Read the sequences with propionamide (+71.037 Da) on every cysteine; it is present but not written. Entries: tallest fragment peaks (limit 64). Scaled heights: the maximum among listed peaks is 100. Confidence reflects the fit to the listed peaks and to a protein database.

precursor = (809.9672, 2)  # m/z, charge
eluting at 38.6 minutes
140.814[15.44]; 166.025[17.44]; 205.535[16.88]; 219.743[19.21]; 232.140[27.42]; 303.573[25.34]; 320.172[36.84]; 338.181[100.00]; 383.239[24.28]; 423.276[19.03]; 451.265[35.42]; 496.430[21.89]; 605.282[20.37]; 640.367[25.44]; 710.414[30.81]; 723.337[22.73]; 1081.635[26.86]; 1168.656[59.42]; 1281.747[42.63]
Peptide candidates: {"VTHLSTLQVGSLHVK": "90%"}
Mods: none; Molecular formula: C72H123N21O21; Monoisotopic mass: 1617.9202 Da; Precursor error: -0.2 ppm; Matched intensity: 55%; Bond coverage: 4 of 14
Identified fragments:
140.814[15.44] "n/a"; 166.025[17.44] "n/a"; 205.535[16.88] "n/a"; 219.743[19.21] "n/a"; 232.140[27.42] "n/a"; 303.573[25.34] "n/a"; 320.172[36.84] "b3-H2O"; 338.181[100.00] "b3"; 383.239[24.28] "y3"; 423.276[19.03] "n/a"; 451.265[35.42] "b4"; 496.430[21.89] "n/a"; 605.282[20.37] "n/a"; 640.367[25.44] "n/a"; 710.414[30.81] "n/a"; 723.337[22.73] "n/a"; 1081.635[26.86] "y10"; 1168.656[59.42] "y11"; 1281.747[42.63] "y12"

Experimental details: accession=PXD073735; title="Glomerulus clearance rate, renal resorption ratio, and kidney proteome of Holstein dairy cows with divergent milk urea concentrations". The sample was obtained from Bos taurus. Sample details: strain: German Holstein; material: kidney cortex and medulla; medium: total mixed ration, 15% crude protein. Cleaved with trypsin. Instrument used: Q Exactive HF.